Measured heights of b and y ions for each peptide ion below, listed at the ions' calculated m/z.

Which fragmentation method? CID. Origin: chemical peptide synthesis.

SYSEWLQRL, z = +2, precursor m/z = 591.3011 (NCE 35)
Mz 251.103 Int 10 b(2)
Mz 288.203 Int 17 y(2)
Mz 338.135 Int 3 b(3)
Mz 416.262 Int 24 y(3)
Mz 466.253 Int 6 y(7)++
Mz 467.177 Int 4 b(4)
Mz 525.754 Int 100 b(8)++
Mz 529.346 Int 22 y(4)
Mz 547.785 Int 2 y(8)++
Mz 653.257 Int 7 b(5)
Mz 715.425 Int 20 y(5)
Mz 766.341 Int 9 b(6)
Mz 844.468 Int 7 y(6)
Mz 894.399 Int 8 b(7)
Mz 931.500 Int 30 y(7)
Mz 1050.500 Int 3 b(8)

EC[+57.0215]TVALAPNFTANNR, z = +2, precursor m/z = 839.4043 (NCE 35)
Mz 290.081 Int 1 b(2)
Mz 391.128 Int 1 b(3)
Mz 403.205 Int 4 y(3)
Mz 474.242 Int 3 y(4)
Mz 490.197 Int 2 b(4)
Mz 561.234 Int 3 b(5)
Mz 575.290 Int 6 y(5)
Mz 674.318 Int 10 b(6)
Mz 694.868 Int 1 y(13)++
Mz 722.358 Int 2 y(6)
Mz 745.355 Int 21 b(7)
Mz 774.883 Int 3 y(14)++
Mz 933.454 Int 100 y(8)
Mz 1004.491 Int 54 y(9)
Mz 1103.519 Int 2 b(10)
Mz 1117.575 Int 18 y(10)
Mz 1188.612 Int 16 y(11)
Mz 1275.604 Int 1 b(12)
Mz 1287.680 Int 3 y(12)
Mz 1388.728 Int 1 y(13)
Mz 1389.647 Int 1 b(13)

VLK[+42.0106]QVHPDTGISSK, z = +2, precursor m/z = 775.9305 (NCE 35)
Mz 234.145 Int 1 y(2)
Mz 321.177 Int 8 y(3)
Mz 383.265 Int 18 b(3)
Mz 422.756 Int 4 b(7)++
Mz 434.261 Int 1 y(4)
Mz 471.238 Int 1 y(9)++
Mz 491.282 Int 4 y(5)
Mz 511.324 Int 12 b(4)
Mz 530.793 Int 1 b(9)++
Mz 559.304 Int 2 b(10)++
Mz 584.801 Int 2 y(11)++
Mz 592.330 Int 40 y(6)
Mz 610.392 Int 16 b(5)
Mz 615.846 Int 1 b(11)++
Mz 669.854 Int 63 y(12)++
Mz 702.878 Int 4 b(13)++
Mz 707.357 Int 9 y(7)
Mz 726.396 Int 12 y(13)++
Mz 747.451 Int 68 b(6)
Mz 804.410 Int 100 y(8)
Mz 941.469 Int 68 y(9)
Mz 959.531 Int 30 b(8)
Mz 1040.537 Int 27 y(10)
Mz 1060.579 Int 3 b(9)
Mz 1117.600 Int 3 b(10)
Mz 1168.596 Int 16 y(11)
Mz 1230.684 Int 19 b(11)
Mz 1317.716 Int 5 b(12)
Mz 1338.701 Int 5 y(12)
Mz 1404.748 Int 4 b(13)

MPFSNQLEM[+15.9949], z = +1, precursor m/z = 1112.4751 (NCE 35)
Mz 376.169 Int 5 b(3)
Mz 408.180 Int 8 y(3)
Mz 463.201 Int 5 b(4)
Mz 536.238 Int 6 y(4)
Mz 577.244 Int 16 b(5)
Mz 650.281 Int 8 y(5)
Mz 705.302 Int 43 b(6)
Mz 737.313 Int 13 y(6)
Mz 818.387 Int 50 b(7)
Mz 884.382 Int 15 y(7)
Mz 947.429 Int 100 b(8)
Mz 981.435 Int 20 y(8)

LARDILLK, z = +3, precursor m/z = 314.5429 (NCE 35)
Mz 130.602 Int 2 y(2)++
Mz 147.113 Int 4 y(1)
Mz 185.128 Int 2 b(2)
Mz 187.144 Int 3 y(3)++
Mz 228.632 Int 12 b(4)++
Mz 243.686 Int 1 y(4)++
Mz 260.197 Int 12 y(2)
Mz 285.174 Int 6 b(5)++
Mz 341.716 Int 5 b(6)++
Mz 373.281 Int 17 y(3)
Mz 379.250 Int 16 y(6)++
Mz 414.769 Int 100 y(7)++
Mz 456.257 Int 6 b(4)
Mz 486.365 Int 4 y(4)
Mz 569.341 Int 6 b(5)

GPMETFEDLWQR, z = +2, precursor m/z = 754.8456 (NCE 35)
Mz 286.122 Int 5 b(3)
Mz 303.178 Int 13 y(2)
Mz 415.165 Int 16 b(4)
Mz 423.709 Int 2 y(6)++
Mz 489.257 Int 52 y(3)
Mz 516.212 Int 11 b(5)
Mz 602.341 Int 26 y(4)
Mz 612.288 Int 4 y(9)++
Mz 663.281 Int 12 b(6)
Mz 677.808 Int 4 y(10)++
Mz 717.368 Int 47 y(5)
Mz 726.335 Int 100 y(11)++
Mz 792.323 Int 11 b(7)
Mz 846.410 Int 51 y(6)
Mz 907.350 Int 14 b(8)
Mz 993.479 Int 66 y(7)
Mz 1020.434 Int 22 b(9)
Mz 1094.526 Int 63 y(8)
Mz 1206.514 Int 18 b(10)
Mz 1223.569 Int 26 y(9)
Mz 1334.572 Int 10 b(11)
Mz 1354.610 Int 7 y(10)

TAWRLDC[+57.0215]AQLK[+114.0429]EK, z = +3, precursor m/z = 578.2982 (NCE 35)
Mz 173.092 Int 3 b(2)
Mz 258.140 Int 3 b(4)++
Mz 276.155 Int 3 y(2)
Mz 314.682 Int 2 b(5)++
Mz 359.171 Int 2 b(3)
Mz 372.195 Int 5 b(6)++
Mz 380.222 Int 3 y(5)++
Mz 415.740 Int 3 y(6)++
Mz 452.211 Int 4 b(7)++
Mz 487.729 Int 8 b(8)++
Mz 495.755 Int 5 y(7)++
Mz 515.273 Int 6 b(4)
Mz 518.293 Int 22 y(3)
Mz 551.759 Int 17 b(9)++
Mz 553.269 Int 7 y(8)++
Mz 608.301 Int 5 b(10)++
Mz 609.811 Int 2 y(9)++
Mz 628.357 Int 3 b(5)
Mz 631.377 Int 23 y(4)
Mz 687.862 Int 10 y(10)++
Mz 729.370 Int 10 b(11)++
Mz 743.383 Int 8 b(6)
Mz 759.436 Int 12 y(5)
Mz 780.901 Int 100 y(11)++
Mz 793.891 Int 7 b(12)++
Mz 816.420 Int 6 y(12)++
Mz 830.473 Int 4 y(6)
Mz 903.414 Int 2 b(7)
Mz 974.451 Int 4 b(8)
Mz 1102.510 Int 2 b(9)
Mz 1215.594 Int 1 b(10)